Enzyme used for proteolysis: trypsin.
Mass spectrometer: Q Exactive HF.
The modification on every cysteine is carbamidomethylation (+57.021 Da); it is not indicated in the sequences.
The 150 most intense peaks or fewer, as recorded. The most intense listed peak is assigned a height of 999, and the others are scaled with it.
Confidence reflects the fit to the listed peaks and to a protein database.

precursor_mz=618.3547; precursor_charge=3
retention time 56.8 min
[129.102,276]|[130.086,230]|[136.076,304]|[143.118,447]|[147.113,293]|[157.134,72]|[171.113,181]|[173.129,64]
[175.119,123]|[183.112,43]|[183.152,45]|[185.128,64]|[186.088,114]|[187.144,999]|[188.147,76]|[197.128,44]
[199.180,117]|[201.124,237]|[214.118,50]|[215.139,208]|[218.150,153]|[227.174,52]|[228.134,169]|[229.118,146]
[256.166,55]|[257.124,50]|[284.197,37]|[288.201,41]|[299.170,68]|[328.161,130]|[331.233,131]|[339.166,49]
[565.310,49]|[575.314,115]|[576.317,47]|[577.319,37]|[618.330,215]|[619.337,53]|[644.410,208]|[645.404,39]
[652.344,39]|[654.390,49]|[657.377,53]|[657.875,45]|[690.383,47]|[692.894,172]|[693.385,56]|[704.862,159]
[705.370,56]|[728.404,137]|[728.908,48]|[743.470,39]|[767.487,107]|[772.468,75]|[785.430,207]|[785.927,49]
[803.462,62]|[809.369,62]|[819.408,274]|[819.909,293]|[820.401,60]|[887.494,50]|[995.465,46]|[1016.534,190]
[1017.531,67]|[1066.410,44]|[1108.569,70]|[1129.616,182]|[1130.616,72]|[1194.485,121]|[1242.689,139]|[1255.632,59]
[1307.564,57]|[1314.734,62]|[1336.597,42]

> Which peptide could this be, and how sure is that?
GLLNAAALIEDGRLDAIK - 0.99

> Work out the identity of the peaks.
143.118 a2, 147.113 y1, 129.102 y1-H2O, 130.086 y1-NH3, 785.430 y15++, 1016.534 y9, 1129.616 y10, 171.113 b2, 692.894 y13++, 1242.689 y11, 728.404 y14++, 331.233 y3, 328.161 int NAAA, 772.468 y7, 1130.616 y10 isotope, 299.170 int LNA, 1017.531 y9 isotope, 256.166 int AAL, 657.377 y12++, 214.118 int AAA, 257.124 int NAA, 887.494 y8, 565.310 y10++, 785.927 y15++ isotope, 728.908 y14++ isotope, 657.875 y12++ isotope, 284.197 b3

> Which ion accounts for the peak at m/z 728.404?
The signal at m/z 728.404 is annotated y14++: the last 14 residues (AAALIEDGRLDAIK), charge 2+.

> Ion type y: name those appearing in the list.
y1, y3, y7, y8, y9, y10, y11, y12, y13, y14 and y15.

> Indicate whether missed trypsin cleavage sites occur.
1 in total, after R13.

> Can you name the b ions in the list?
b2 and b3.